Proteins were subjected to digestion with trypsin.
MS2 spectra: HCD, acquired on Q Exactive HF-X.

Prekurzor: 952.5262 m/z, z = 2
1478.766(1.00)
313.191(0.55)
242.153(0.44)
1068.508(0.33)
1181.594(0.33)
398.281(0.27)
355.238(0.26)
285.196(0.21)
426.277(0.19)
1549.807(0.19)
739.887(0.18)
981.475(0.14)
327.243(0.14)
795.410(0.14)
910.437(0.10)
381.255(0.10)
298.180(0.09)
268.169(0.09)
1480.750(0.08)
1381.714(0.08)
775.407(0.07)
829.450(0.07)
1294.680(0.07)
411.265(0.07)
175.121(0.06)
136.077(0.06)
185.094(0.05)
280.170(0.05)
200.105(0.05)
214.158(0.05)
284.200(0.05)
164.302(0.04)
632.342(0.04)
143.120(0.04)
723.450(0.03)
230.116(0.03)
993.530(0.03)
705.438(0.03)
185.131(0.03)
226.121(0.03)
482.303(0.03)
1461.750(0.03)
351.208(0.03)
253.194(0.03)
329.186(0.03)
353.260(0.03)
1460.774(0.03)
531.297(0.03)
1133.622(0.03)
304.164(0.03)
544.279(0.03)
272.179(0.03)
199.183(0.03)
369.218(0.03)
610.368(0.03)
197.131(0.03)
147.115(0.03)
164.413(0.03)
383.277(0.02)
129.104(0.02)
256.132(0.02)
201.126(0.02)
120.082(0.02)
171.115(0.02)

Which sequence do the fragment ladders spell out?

The precursor, m/z 952.5262 with charge state 2+, has neutral mass 1903.038 Da.

y series, reading in from the C-terminus, initial value water plus a proton (19.018):
y1 175.121: +156.103 = R
y2 304.164: +129.043 = E
y4 531.297: +227.133 = maybe A + R, or L/I + N, or Q + V; order not shown
y5 632.342: +101.045 = T
y6 795.410: +163.068 = Y
y7 910.437: +115.027 = D
y8 981.475: +71.038 = A
y9 1068.508: +87.033 = S
y10 1181.594: +113.086 = L/I
y11 1294.680: +113.086 = L/I
y12 1381.714: +87.034 = S
y13 1478.766: +97.052 = P
y14 1549.807: +71.041 = A
Subtract the last y ion from the whole peptide (MH+): 354.24 = a stretch that the mass alone does not identify

The b ions, taken from the N-terminus, build up from a proton (1.007):
b 242.153: +241.146 = maybe L/I + Q; order not shown
b 355.238: +113.085 = L/I
b 426.277: +71.039 = A
b 610.368: +184.091 = maybe P + S; order not shown
b 723.450: +113.082 = L/I

Reading, N- to C-terminus: {241.146}LAPSLLSADYT{227.133}ER (unresolved stretches are given as masses). Leu and Ile weigh the same, so both are written L.

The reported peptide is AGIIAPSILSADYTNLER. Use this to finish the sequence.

- AGI: calculated 241.143, observed 241.146
- NL: calculated 227.127, observed 227.133
Peptide mass: 1903.005 Da (calculated).

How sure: 0.99
Explained peaks: immonium Y 136.08, int(GI-CO) 143.12, int(GI) 171.12, y1 175.12, int(PS) 185.09, int(IA) 185.13, int(SI) 201.13, a3 214.16, b3 242.15, int(APS) 256.13, int(PSI-H2O) 280.17, int(GII) 284.20, int(PSI) 298.18, y2 304.16, a4 327.24, int(TNL) 329.19, b4 355.24, int(IAPS) 369.22, a5 398.28, int(PSIL) 411.27, b5 426.28, y4 531.30, b7 610.37, y5 632.34, b8-H2O 705.44, b8 723.45, y13 2+ 739.89, y14 2+ 775.41, y6 795.41, y7 910.44, y8 981.48, y9 1068.51, y10 1181.59, y11 1294.68, y12 1381.71, y13-NH3 1461.75, y13 1478.77, y14 1549.81